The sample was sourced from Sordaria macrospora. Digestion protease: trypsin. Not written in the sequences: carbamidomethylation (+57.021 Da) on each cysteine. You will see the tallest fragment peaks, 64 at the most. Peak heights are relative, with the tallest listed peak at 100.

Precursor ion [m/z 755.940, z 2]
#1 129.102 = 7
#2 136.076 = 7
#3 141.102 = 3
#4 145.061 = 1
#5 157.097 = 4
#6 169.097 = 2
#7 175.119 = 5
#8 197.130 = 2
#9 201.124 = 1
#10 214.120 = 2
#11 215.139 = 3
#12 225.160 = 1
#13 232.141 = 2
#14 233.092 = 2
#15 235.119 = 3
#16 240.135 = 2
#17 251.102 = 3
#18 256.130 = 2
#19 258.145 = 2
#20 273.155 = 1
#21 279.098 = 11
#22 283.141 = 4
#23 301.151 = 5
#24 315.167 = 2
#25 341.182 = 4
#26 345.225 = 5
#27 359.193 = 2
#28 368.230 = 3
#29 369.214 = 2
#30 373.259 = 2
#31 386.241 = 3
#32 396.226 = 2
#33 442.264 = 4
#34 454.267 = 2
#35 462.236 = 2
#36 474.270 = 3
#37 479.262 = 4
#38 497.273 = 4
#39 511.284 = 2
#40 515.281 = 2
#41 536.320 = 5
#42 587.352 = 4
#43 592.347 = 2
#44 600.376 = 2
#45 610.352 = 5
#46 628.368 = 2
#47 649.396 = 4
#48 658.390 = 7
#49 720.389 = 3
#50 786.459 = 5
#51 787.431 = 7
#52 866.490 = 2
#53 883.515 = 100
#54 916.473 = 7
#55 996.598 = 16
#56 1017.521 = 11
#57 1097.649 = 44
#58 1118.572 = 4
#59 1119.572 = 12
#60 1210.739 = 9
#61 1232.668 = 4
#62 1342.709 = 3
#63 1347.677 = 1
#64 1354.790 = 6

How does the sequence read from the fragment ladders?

At charge 2+, a precursor m/z of 755.940 gives a neutral mass of 1509.865 Da.

From a start of water plus a proton (19.018), the y ions read from the C-terminal end:
y1 175.119: +156.101 = R
y3 373.259: +198.140 = possibly V + V
y4 536.320: +163.061 = Y
y5 649.396: +113.076 = L/I
y6 786.459: +137.063 = H
y7 883.515: +97.056 = P
y8 996.598: +113.083 = L/I
y9 1097.649: +101.051 = T
y10 1210.739: +113.090 = L/I
y12 1354.790: +144.051 = perhaps G + S (order unknown)
Last y -> MH+ (whole peptide): 156.08 = perhaps R, or G + V (order unknown)

The b ions, taken from the N-terminus, build up from a proton (1.007):
b? 157.097: +156.090 = perhaps R, or G + V (order unknown)
b? 214.120: +57.023 = G
b? 301.151: +87.031 = S
b? 515.281: +214.130 = perhaps L/I + T (order unknown)
b? 628.368: +113.087 = L/I

Sequence with mass gaps: <gap 156.090>GSLTLPHLY<gap 198.140>R. Mass does not tell L from I, so L stands for either.

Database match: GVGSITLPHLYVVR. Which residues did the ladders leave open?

The gap of 156.090 is GV, calculated 156.090.
The gap of 198.140 is VV, calculated 198.137.
Calculated mass 1509.867 Da; observed 1509.865 Da.

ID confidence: almost certain
Interpreted peaks: 175.119 (y1) | 373.259 (y3) | 536.320 (y4) | 649.396 (y5) | 786.459 (y6) | 883.515 (y7) | 442.264 (y7 2+) | 996.598 (y8) | 1097.649 (y9) | 1210.739 (y10) | 1354.790 (y12) | 157.097 (b2) | 214.120 (b3) | 301.151 (b4) | 515.281 (b6) | 628.368 (b7) | 866.490 (y7-NH3) | 283.141 (b4-H2O) | 396.226 (b5-H2O) | 497.273 (b6-H2O) | 610.352 (b7-H2O) | 129.102 (a2) | 273.155 (a4) | 600.376 (a7) | 145.061 (GS internal) | 197.130 (IT-H2O internal) | 201.124 (SI internal) | 215.139 (IT internal) | 235.119 (PH internal) | 240.135 (GSI-H2O internal) | 258.145 (GSI internal) | 359.193 (GSIT internal) | 136.076 (imm. Y)
Probably co-isolated: YDLTTEEALELGR/2 at m/z 755.37, with 232.141 (y2) | 279.098 (b2) | 345.225 (y3) | 474.270 (y4) | 587.352 (y5) | 658.390 (y6) | 787.431 (y7) | 916.473 (y8) | 1017.521 (y9) | 1118.572 (y10)